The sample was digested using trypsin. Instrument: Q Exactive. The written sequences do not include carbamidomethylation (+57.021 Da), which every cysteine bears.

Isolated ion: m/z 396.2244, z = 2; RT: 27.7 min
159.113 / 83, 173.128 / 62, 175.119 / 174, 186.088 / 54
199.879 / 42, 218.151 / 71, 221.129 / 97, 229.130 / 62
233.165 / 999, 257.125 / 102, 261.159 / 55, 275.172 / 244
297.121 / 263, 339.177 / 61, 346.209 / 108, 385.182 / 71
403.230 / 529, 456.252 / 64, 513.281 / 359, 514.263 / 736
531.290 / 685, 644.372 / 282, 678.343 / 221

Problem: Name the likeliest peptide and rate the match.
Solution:
1. FLQGAGAK, probability 0.99

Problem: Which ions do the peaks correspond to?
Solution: 218.151 y2 | 275.172 y3 | 346.209 y4 | 403.230 y5 | 531.290 y6 | 644.372 y7 | 261.159 b2 | 514.263 y6-NH3 | 233.165 a2 | 186.088 internal QG | 257.125 internal QGA

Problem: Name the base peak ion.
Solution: Identity of m/z 233.165: a2 - the first 2 residues (FL), charge 1+, minus CO.

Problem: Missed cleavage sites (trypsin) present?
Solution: No.

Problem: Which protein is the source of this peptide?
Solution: Uncharacterized protein (THAPSDRAFT_20810, B8BQT4, Thalassiosira pseudonana), residues 154 to 161; the same sequence is also encoded elsewhere (other genes: 1).